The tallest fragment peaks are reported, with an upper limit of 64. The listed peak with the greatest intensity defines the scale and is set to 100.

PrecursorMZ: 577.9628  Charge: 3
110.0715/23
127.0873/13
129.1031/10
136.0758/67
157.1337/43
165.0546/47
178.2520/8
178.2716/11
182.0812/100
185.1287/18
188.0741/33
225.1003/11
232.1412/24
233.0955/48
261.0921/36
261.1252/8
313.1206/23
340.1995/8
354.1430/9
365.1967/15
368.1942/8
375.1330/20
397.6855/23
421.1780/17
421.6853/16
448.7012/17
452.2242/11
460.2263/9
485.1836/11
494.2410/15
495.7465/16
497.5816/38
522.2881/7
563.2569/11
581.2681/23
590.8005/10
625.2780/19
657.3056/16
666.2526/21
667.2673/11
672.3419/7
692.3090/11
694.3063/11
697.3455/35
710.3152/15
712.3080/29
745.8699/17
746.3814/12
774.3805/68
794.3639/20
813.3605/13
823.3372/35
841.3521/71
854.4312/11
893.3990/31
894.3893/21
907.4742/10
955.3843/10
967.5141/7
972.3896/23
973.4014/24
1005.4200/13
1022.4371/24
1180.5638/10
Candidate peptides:
- ALGPGGVSMDEKKKEW | 0.90
Modifications: none
Cleavages seen: 4 of 15
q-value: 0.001
Protein: Surfeit locus protein 4 (SURF4, O15260)
Residues: 254-269
Taxon: Homo sapiens
Precursor neutral mass: 1730.867 Da
Residues whose order the peaks leave open: A1-L2, G5-V7, S8-W16
Labelled peaks: 1180.5638 [y(9)], 697.3455 [y(12)^2], 745.8699 [y(13)^2], 497.5816 [y(13)^3], 774.3805 [y(14)^2], 185.1287 [b(2)], 157.1337 [a(2)]
Another precursor seems to contribute: MENIHSEMY [z=2] - 182.0812 [y(1)], 261.0921 [b(2)], 313.1206 [y(2)], 375.1330 [b(3)], 625.2780 [b(5)], 666.2526 [y(5)], 712.3080 [b(6)], 841.3521 [b(7)], 972.3896 [b(8)]

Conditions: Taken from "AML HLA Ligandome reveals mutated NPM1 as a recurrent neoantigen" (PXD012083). Taxonomy: Homo sapiens. Sample conditions: clinical group: acute myeloid leukemia; extract: HLA-bound peptides (immunoprecipitation). Undigested sample; no protease applied. Method used for fragmentation: HCD.